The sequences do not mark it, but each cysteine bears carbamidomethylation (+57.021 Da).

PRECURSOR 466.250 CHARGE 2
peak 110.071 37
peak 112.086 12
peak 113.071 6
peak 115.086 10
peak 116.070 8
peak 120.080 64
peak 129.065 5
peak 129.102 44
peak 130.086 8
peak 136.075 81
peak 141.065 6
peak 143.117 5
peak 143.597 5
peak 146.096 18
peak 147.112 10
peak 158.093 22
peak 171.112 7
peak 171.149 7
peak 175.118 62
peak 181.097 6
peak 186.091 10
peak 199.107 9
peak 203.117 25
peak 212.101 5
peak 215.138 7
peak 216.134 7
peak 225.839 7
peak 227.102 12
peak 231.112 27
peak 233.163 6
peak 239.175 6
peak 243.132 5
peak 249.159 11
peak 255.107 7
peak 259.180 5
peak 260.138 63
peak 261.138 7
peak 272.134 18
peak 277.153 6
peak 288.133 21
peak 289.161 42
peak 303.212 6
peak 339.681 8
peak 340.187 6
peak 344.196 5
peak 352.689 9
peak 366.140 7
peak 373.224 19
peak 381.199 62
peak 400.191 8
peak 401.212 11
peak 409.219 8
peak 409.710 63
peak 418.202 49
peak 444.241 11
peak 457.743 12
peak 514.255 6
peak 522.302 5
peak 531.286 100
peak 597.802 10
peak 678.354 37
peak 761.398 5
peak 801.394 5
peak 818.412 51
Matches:
1. LGT[-18.0106]FLENR [0.90]
Formula: C42H66N12O12
Theoretical neutral mass: 930.4923 Da
Backbone bonds with an ion: 7 of 7
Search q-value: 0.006
From protein: Histone acetyltransferase p300 (EP300, Q09472)
Location: 1298-1305
Residues whose order the peaks leave open: none
Peak identities: 531.286: y4, 120.080: imm. F, 409.710: y7++, 381.199: y6++, 175.118: y1, 818.412: y7, 418.202: y3, 289.161: y2, 678.354: y5, 231.112: int. T[-18.0106]F, 203.117: int. T[-18.0106]F-CO, 158.093: y1-NH3, 288.133: int. GT[-18.0106]F, 272.134: y2-NH3, 457.743: prec-NH3++, 112.086: imm. R-NH3, 339.681: y5++, 400.191: y3-H2O, 171.112: b2, 215.138: int. LE-CO, 514.255: y4-NH3, 141.065: int. GT[-18.0106], 113.071: int. GT[-18.0106]-CO, 761.398: y6, 801.394: y7-NH3, 243.132: int. LE, 344.196: int. T[-18.0106]FL, 143.117: a2

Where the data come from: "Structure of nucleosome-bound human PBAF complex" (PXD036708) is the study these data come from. Sample species: Homo sapiens. Experimental condition: strain: Expi293F; material: purified recombinant PBAF complex bound to acetylated nucleosome; treatment: DSS cross-linking with ADP-BeF3. The proteins underwent trypsin digestion. The spectra come from Q Exactive, and fragmentation was by HCD.